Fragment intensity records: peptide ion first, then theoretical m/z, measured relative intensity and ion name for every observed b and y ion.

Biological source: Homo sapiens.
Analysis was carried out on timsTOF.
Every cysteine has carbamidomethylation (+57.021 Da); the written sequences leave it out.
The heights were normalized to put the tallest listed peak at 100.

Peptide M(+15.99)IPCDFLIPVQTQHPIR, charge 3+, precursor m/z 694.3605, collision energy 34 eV
261.13 72 b2
385.26 61 y3
518.21 55 b4
522.31 38 y4
538.30 77 y9++
594.85 80 y10++
633.24 25 b5
650.37 38 y5
724.92 62 y12++
751.42 58 y6
780.31 58 b6
862.45 89 y14++
879.48 44 y7
893.39 43 b7
910.98 59 y15++
978.55 35 y8
1006.47 86 b8
1075.60 100 y9
1188.68 51 y10

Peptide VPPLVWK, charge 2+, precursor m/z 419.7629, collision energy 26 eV
333.19 79 y2
407.27 58 b4
432.26 100 y3
545.34 53 y4
642.40 99 y5
692.41 24 b6
739.45 56 y6

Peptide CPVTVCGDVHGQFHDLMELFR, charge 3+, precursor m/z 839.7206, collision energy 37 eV
322.19 38 y2
357.16 66 b3
435.27 26 y3
458.21 76 b4
530.77 62 y8++
557.28 26 b5
563.24 42 b10++
564.31 36 y4
591.76 39 b11++
604.30 71 y9++
655.78 42 b12++
668.33 56 y10++
695.35 13 y5
696.84 51 y11++
717.31 32 b6
729.32 25 b13++
765.37 61 y12++
797.85 29 b14++
808.44 25 y6
814.90 45 y13++
855.36 29 b15++
872.42 34 y14++
889.35 20 b8
900.93 24 y15++
911.90 25 b16++
923.47 33 y7
980.94 48 y16++
988.42 36 b9
1030.48 100 y17++
1041.95 30 b18++
1060.52 22 y8
1081.00 29 y18++
1098.49 24 b19++
1125.48 71 b10
1130.54 65 y19++
1179.06 54 y20++
1182.50 24 b11
1207.59 20 y9

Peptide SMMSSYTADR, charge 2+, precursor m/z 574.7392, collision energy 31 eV
219.08 10 b2
290.15 10 y2
350.12 14 b3
361.18 6 y3
437.15 20 b4
462.23 37 y4
524.18 5 b5
625.29 28 y5
712.33 57 y6
799.36 100 y7
930.40 55 y8